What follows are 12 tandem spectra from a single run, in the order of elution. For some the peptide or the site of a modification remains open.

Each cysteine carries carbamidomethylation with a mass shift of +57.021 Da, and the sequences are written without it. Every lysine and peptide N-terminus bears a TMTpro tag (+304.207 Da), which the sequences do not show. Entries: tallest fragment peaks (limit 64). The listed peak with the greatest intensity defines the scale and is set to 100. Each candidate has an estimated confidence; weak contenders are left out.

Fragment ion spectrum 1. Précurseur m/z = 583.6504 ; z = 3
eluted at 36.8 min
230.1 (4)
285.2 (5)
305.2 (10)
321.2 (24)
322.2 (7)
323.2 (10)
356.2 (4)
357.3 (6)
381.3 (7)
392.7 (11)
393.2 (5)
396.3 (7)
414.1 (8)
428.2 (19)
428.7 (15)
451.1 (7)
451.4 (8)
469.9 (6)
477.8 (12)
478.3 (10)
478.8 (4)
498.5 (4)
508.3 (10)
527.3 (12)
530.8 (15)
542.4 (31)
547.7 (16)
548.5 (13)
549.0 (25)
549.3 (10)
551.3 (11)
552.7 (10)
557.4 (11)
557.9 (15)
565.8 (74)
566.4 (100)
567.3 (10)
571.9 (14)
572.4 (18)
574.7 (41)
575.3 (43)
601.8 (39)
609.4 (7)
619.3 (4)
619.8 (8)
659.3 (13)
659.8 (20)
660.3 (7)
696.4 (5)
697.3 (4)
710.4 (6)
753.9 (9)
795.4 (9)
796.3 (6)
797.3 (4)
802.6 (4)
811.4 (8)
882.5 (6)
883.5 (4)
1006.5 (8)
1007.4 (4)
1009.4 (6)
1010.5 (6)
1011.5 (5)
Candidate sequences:
  EHAAAAVVTPAHDR | 50%
Observed mass: 1747.929 Da
What each peak is: b6(2+) at 428.2 | b7(2+) at 477.8 | b8(2+) at 527.3 | b5(2+) at 392.7 | y7 at 795.4 | y7 13C at 796.3 | b4(2+) at 357.3 | y6 at 696.4

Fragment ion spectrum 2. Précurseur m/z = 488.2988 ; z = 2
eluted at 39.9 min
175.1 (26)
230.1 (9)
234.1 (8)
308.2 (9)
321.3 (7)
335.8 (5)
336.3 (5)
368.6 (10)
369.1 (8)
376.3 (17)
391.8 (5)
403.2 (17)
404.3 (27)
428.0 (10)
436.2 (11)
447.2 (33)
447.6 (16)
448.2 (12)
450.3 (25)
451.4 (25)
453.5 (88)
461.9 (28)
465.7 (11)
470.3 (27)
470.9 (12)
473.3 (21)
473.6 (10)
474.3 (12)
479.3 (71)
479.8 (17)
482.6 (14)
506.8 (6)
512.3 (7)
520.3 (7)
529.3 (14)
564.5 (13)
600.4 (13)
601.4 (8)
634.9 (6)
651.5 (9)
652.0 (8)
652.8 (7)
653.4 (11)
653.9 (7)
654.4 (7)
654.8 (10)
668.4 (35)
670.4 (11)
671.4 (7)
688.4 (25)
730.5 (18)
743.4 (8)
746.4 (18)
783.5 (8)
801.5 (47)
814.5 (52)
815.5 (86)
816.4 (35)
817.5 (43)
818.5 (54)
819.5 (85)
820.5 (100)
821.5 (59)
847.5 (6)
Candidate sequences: no confident match
Observed mass: 974.583 Da

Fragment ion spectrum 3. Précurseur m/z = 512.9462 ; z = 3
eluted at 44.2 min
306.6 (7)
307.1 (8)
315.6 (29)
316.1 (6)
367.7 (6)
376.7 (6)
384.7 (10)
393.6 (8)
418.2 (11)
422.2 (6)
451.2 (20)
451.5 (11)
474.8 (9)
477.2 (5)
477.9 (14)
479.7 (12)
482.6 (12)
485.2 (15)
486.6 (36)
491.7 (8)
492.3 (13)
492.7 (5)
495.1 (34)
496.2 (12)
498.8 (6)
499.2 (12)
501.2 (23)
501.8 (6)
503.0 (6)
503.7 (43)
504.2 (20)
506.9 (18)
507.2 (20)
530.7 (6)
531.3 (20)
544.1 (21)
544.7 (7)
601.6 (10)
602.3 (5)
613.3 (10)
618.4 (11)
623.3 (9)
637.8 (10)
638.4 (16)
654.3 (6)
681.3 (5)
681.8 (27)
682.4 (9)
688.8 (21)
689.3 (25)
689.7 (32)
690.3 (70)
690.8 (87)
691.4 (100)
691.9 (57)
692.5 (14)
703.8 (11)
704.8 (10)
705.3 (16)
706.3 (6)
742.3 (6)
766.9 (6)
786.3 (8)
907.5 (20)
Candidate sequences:
  LISCEQGNRR | 85%
Bonds covered: 5 of 9
Observed mass: 1535.817 Da
What each peak is: y8(2+) at 503.7 | y5(2+) at 315.6 | b9(2+) at 681.8 | b2 at 531.3 | precursor-18(3+) at 507.2 | b5 at 907.5 | b1 at 418.2 | b3 at 618.4 | y6-17 at 742.3

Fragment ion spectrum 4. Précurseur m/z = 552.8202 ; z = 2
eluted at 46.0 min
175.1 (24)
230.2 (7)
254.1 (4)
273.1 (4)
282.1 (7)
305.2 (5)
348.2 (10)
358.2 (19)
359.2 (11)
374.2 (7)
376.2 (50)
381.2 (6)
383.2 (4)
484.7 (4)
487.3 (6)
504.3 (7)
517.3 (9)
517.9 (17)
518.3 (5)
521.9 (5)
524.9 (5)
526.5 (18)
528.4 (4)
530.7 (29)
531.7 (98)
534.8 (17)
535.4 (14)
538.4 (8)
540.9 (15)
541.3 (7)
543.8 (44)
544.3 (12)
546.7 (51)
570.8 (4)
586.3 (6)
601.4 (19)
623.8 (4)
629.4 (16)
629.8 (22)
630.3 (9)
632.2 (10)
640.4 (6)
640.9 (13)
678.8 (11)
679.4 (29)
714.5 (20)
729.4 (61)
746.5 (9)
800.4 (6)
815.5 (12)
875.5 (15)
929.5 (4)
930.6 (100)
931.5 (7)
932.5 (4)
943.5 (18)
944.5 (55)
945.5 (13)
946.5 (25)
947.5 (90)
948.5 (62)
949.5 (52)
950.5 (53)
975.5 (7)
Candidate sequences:
  APQLTDR | 90%
Bonds covered: 6 of 6
Observed mass: 1103.626 Da
What each peak is: b6 at 930.6 | y6 at 729.4 | b1 at 376.2 | precursor-18(2+) at 543.8 | y1 at 175.1 | b4 at 714.5 | b3 at 601.4 | b5 at 815.5 | y5 at 632.2 | a1 at 348.2 | b6 13C at 931.5 | y3-17 at 374.2 | y4 at 504.3 | y4-17 at 487.3 | y2-17 at 273.1

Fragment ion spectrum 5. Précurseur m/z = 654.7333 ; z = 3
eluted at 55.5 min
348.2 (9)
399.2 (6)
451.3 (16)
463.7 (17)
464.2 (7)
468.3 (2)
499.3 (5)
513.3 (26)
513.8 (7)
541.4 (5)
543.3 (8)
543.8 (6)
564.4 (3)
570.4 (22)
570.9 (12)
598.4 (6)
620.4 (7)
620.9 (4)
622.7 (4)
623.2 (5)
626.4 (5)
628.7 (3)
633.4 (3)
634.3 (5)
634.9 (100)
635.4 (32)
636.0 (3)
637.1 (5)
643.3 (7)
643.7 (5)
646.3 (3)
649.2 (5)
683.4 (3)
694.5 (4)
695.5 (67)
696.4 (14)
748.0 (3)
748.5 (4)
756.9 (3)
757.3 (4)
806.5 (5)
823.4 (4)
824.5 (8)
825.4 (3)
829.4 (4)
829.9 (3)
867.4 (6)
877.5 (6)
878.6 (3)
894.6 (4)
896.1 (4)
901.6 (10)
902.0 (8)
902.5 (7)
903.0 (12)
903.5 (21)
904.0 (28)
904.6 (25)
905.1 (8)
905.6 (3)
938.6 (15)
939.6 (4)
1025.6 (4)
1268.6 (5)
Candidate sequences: no peptide assigned
Observed mass: 1961.178 Da

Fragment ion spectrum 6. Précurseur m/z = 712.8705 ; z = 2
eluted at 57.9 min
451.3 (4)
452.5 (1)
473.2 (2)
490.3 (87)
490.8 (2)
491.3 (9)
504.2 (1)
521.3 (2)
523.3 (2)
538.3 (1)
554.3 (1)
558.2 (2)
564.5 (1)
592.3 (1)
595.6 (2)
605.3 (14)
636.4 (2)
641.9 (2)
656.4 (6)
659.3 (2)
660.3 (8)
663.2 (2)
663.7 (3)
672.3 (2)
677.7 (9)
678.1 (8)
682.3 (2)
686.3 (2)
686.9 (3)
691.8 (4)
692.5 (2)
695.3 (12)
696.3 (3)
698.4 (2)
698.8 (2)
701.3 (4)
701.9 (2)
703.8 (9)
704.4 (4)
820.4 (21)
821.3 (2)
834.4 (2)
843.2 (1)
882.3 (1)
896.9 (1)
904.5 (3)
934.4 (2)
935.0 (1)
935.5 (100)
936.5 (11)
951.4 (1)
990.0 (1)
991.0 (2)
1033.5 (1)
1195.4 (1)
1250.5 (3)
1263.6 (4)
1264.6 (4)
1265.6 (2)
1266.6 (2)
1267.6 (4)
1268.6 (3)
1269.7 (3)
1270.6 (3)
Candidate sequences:
  SELADDPAFR | 75%
Observed mass: 1423.726 Da
What each peak is: b6 at 935.5 | y4 at 490.3 | b5 at 820.4 | y5 at 605.3 | b6 13C at 936.5 | precursor-18(2+) at 703.8 | b9 at 1250.5 | y8 at 904.5 | y4-17 at 473.2 | b2 at 521.3 | b5 13C at 821.3

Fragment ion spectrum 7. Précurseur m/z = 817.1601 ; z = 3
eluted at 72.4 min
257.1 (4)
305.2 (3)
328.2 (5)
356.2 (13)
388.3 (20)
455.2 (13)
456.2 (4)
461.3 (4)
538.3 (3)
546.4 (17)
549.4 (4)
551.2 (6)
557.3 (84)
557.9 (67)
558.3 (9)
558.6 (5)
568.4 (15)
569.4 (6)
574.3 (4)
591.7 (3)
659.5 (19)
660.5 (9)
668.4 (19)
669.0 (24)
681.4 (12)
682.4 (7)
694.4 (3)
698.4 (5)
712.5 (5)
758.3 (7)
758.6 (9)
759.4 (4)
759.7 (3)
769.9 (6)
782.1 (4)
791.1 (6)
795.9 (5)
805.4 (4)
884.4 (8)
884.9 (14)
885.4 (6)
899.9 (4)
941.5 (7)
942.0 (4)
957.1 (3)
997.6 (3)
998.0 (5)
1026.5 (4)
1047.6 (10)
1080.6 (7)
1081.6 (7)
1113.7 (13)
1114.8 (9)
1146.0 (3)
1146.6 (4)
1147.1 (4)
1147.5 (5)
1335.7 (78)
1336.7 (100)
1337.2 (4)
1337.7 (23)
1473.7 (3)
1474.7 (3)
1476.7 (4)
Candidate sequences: no confident match
Observed mass: 2448.458 Da

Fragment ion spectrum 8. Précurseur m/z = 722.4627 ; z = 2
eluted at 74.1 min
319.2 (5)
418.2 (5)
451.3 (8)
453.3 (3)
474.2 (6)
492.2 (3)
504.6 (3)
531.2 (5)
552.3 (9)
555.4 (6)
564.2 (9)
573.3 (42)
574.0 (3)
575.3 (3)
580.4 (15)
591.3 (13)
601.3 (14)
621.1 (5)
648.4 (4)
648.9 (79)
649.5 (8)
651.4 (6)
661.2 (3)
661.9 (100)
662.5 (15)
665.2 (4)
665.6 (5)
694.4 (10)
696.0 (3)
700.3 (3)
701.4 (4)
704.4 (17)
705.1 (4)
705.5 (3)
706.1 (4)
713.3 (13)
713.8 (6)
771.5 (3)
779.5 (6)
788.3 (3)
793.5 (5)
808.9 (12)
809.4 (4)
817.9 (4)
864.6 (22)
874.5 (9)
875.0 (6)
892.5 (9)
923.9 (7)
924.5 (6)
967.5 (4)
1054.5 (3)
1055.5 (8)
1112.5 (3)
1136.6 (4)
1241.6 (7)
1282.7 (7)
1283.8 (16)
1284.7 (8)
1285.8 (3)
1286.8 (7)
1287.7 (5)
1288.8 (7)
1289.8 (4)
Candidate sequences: unidentified
Observed mass: 1442.911 Da

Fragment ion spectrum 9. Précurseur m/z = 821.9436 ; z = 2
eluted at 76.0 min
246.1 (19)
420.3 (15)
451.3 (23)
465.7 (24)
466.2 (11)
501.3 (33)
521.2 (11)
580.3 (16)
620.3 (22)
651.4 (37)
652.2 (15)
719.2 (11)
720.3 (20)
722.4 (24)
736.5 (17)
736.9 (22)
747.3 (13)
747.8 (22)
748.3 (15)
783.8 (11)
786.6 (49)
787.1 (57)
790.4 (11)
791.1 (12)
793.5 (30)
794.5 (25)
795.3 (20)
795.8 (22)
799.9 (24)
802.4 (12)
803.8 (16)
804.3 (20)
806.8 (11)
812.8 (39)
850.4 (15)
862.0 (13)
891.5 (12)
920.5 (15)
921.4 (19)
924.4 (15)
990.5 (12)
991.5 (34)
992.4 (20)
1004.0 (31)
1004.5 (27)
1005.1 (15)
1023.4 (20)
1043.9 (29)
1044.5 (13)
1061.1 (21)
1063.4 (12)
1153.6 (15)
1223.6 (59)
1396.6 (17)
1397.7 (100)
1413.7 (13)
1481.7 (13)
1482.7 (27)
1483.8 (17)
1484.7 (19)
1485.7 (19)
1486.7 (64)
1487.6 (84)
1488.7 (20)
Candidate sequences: no confident match
Observed mass: 1641.873 Da

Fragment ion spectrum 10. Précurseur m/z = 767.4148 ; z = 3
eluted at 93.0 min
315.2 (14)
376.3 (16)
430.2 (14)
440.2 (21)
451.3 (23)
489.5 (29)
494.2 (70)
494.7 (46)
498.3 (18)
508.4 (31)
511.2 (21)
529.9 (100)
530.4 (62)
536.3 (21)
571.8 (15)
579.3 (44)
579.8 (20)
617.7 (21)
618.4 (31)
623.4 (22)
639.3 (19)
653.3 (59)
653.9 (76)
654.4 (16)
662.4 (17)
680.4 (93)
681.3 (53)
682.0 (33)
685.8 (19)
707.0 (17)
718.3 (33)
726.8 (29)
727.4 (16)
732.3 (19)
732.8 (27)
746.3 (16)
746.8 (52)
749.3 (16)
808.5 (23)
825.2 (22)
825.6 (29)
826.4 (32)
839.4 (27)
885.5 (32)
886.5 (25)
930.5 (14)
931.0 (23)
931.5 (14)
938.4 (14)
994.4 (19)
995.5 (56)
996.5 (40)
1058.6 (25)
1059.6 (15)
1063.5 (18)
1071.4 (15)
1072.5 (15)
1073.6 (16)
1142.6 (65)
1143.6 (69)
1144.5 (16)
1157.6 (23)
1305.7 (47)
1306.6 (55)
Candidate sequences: unknown
Observed mass: 2299.223 Da

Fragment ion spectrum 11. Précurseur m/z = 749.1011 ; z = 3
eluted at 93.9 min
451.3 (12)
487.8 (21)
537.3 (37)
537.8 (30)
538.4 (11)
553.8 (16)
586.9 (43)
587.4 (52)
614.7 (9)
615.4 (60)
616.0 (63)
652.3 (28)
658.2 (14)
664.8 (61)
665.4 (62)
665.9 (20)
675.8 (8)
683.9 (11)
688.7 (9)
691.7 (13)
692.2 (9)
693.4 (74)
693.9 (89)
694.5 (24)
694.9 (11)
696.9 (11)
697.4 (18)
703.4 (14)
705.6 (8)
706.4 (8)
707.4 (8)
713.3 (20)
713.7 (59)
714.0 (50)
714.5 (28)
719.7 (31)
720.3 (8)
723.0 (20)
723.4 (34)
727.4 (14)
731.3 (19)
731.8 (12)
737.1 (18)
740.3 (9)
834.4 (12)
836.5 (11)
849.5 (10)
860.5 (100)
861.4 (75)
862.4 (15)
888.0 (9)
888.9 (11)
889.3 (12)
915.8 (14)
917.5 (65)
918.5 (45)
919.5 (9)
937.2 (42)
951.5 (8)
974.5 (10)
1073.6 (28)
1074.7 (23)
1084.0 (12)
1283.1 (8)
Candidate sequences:
  LDAVTGIVVGVGPGPYTGLR | 80%
  LGAVTDLVVGVGPGPYTGLR | 10%
More than one sequence is compatible with the scan.
Observed mass: 2244.281 Da
What each peak is, assuming the first: y8 at 860.5 | y9 at 917.5 | b11(2+) at 665.4 | b10(2+) at 615.4 | y9 13C at 918.5 | y12(2+) at 586.9 | y11(2+) at 537.3 | b8 or y11 at 1073.6 | b4 at 703.4 | b7 at 974.5 | b17(2+) at 951.5 | y6 at 706.4

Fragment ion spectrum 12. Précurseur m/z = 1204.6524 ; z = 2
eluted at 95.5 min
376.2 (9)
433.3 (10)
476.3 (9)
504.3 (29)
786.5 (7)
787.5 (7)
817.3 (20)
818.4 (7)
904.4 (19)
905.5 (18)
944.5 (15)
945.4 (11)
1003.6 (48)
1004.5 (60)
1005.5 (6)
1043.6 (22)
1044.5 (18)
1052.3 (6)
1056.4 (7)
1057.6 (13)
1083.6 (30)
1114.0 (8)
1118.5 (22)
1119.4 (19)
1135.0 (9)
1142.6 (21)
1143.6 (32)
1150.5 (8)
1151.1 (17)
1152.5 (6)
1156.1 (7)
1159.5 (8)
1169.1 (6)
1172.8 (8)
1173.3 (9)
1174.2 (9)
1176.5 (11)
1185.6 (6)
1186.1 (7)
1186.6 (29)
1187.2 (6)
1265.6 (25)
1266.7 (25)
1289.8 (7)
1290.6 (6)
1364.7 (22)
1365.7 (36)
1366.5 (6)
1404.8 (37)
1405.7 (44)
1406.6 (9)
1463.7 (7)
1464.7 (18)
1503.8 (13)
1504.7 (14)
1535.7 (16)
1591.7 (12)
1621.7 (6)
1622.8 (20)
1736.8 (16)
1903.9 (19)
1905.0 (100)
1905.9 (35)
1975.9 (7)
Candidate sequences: no confident match
Observed mass: 2407.290 Da

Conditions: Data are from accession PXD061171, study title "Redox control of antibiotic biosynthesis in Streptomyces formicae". Origin (species): Streptomyces formicae. The sample: material: whole-cell biomass; medium: SFM agar; time: 5 days growth. Digestion enzyme: trypsin. How were the spectra acquired? On Orbitrap Eclipse, using CID. The fragment scans are low resolution (about ±0.5 m/z).